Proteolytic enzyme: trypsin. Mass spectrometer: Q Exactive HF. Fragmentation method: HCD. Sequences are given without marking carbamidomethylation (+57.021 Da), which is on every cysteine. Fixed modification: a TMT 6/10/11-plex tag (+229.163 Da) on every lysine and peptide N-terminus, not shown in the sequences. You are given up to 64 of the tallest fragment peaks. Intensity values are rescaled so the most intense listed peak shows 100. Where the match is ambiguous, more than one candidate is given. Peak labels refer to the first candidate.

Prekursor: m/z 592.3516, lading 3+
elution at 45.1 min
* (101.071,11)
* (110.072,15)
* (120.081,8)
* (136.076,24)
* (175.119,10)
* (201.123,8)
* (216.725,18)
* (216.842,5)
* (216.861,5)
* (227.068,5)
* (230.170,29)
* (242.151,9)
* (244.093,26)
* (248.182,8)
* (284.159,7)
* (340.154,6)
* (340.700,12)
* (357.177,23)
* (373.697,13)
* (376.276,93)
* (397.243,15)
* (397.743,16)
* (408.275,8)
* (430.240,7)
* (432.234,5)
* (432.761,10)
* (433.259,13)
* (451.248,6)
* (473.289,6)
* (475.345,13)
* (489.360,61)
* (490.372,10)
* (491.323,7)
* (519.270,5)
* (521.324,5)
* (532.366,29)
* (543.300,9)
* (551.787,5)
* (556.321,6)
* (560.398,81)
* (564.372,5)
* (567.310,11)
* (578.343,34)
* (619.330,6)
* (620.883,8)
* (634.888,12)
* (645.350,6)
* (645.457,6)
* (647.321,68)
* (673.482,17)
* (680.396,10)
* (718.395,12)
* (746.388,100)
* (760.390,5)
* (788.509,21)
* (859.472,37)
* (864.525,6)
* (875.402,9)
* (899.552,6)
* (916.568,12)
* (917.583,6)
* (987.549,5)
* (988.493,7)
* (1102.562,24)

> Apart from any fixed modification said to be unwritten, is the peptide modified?
No, nothing to report.

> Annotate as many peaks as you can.
376.28 is y1+; 489.36 is y2+; 560.40 is y3+; 673.48 is y4+; 788.51 is y5+; 916.57 is y6+; 432.23 is b2+; 647.32 is b4+; 746.39 is b5+; 859.47 is b6+; 1102.56 is b8+; 619.33 is a4+; 718.40 is a5+; 242.15 is int IQ; 244.09 is int QD; 357.18 is int IQD; 101.07 is imm Q; 230.17 is intact tag

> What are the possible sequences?
* SDSQVIQDIALK (99%)

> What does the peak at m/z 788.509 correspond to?
That's y5+ at m/z 788.509, in other words the last 5 residues (DIALK), charge 1+.

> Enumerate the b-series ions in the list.
b2, b4, b5, b6 and b8.